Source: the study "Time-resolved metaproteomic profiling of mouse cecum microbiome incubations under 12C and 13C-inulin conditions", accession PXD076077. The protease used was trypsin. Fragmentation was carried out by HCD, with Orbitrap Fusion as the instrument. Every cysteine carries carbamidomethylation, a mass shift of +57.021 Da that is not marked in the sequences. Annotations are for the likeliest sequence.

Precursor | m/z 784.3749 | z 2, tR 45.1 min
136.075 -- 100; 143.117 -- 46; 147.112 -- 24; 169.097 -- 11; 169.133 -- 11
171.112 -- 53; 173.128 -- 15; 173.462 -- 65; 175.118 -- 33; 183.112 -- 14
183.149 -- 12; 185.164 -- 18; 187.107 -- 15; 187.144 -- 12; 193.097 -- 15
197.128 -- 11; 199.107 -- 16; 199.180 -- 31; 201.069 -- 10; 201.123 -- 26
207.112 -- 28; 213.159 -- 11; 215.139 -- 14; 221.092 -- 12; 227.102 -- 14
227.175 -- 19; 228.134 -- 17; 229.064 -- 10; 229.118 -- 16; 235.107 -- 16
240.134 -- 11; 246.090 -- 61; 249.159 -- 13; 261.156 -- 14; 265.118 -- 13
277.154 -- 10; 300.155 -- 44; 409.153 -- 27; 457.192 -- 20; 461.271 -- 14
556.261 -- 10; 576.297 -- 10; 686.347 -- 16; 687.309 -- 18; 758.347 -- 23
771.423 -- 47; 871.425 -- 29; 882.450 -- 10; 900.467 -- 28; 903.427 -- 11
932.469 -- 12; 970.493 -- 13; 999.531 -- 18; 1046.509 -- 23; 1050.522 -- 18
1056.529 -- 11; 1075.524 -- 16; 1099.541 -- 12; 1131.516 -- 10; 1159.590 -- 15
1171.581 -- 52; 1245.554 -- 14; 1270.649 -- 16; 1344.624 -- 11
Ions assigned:
ion	m/z
immonium Y	136.075
b2	246.090
b3	409.153
y1	147.112
y9	1046.509
y10	1159.590
y4	461.271
y2	261.156
y8	932.469
b2-NH3	229.064
y5	576.297
Rank 1: MNYLNENIDSLNK
Confidence in the match: 99%
Could also be: n/a
Formula: C66H106N18O24S
Share of listed intensity explained: 23%
Backbone bonds with an ion: 8 of 12
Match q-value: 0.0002
Measured neutral mass: 1566.735 Da
Order not fixed by the main ion series: M1-N2, E6-I8, S10-L11